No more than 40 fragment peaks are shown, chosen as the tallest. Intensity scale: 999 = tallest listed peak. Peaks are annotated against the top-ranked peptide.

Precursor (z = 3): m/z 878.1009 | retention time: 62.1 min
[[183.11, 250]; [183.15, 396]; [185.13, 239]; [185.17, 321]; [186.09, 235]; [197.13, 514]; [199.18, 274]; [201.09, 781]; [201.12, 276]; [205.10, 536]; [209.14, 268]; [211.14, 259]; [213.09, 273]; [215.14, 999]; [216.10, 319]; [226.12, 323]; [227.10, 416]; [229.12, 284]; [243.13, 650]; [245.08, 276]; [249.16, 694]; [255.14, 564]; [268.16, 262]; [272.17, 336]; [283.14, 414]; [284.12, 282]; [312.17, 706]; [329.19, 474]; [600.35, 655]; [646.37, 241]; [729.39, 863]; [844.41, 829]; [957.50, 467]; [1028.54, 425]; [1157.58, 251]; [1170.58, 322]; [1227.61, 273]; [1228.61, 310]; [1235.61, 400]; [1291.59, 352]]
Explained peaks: 272.17 is y2; 329.19 is y3; 600.35 is y6; 729.39 is y7; 844.41 is y8; 957.50 is y9; 1028.54 is y10; 1157.58 is y11; 1228.61 is y12; 1291.59 is b11; 255.14 is y2-NH3; 312.17 is y3-NH3; 1170.58 is b10-CH4SO; 249.16 is a2; 183.15 is PL-CO internal; 185.13 is LA internal; 197.13 is TI-H2O internal; 201.09 is EA internal; 201.12 is ID-CO internal; 211.14 is PL internal; 215.14 is TI internal; 229.12 is ID internal; 243.13 is LE internal; 245.08 is ED internal; 268.16 is IGP internal
Candidate peptides:
1) LYM(ox)EARPLEDGLAEAIDEGTIGPR, 0.90
Calculated monoisotopic mass: 2631.2850 Da
Mass error: -1.6 ppm
Intensity explained: 72%
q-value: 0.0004
Precursor neutral mass: 2631.281 Da
Stretches of unproven order: L1-G11, G19-I21, P23-R24

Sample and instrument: Proteolysis was carried out with trypsin. How were the ions fragmented? By HCD.